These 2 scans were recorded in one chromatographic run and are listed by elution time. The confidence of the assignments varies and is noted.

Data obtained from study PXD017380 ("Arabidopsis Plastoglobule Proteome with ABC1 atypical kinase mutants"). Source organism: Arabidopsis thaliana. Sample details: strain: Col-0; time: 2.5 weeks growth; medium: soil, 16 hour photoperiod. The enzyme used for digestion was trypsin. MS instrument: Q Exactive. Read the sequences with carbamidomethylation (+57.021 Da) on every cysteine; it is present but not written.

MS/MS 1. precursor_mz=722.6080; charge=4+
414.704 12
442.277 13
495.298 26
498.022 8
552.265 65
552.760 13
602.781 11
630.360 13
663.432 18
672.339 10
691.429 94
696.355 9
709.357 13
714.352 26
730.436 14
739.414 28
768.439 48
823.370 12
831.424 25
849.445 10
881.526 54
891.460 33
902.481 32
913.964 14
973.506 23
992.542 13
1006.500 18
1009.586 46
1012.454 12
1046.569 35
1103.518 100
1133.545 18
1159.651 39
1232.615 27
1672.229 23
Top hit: no peptide assigned

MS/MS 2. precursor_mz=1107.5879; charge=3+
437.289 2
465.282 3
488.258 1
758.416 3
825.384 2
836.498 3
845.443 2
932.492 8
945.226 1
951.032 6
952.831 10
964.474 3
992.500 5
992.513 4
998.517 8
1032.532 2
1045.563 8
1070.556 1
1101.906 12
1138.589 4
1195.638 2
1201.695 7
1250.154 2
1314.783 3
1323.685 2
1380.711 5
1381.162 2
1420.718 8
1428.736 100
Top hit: no reliable match